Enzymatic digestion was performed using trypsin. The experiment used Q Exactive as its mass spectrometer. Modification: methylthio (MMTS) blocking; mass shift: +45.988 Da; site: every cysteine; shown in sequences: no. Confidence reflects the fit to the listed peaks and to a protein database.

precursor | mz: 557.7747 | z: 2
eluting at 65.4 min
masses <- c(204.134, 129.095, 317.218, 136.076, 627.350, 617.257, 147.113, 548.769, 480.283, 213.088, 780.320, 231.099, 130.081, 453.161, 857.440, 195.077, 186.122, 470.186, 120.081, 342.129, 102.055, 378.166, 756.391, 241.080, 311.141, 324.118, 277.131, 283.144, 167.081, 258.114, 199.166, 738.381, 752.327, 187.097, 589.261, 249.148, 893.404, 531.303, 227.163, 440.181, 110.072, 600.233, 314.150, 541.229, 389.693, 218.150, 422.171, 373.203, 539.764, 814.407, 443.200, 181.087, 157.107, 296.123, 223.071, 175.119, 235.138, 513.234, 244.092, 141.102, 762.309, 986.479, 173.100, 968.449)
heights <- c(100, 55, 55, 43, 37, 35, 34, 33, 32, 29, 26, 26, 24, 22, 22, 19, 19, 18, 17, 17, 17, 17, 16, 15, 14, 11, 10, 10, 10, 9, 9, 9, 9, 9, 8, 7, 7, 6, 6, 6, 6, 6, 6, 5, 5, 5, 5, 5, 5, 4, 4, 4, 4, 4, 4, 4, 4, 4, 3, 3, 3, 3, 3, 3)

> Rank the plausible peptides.
QETEFYLGK
P(correct): 0.99

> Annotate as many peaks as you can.
immonium E (102.055), immonium F (120.081), immonium Y (136.076), y1 (147.113), y2-18 (186.122), y2 (204.134), internal-ET-18 (213.088), internal-ET (231.099), b2-17 (241.080), internal-FY-28 (283.144), internal-FY (311.141), y3 (317.218), b3-17 (342.129), internal-TEF (378.166), internal-EFY-18 (422.171), internal-EFY (440.181), b4-18 (470.186), y4 (480.283), internal-TEFY (541.229), parent-18(2+) (548.769), b5-18 (617.257), y5 (627.350), y6-18 (738.381), y6 (756.391), b6-18 (780.320), y7 (857.440), b7-18 (893.404), y8 (986.479)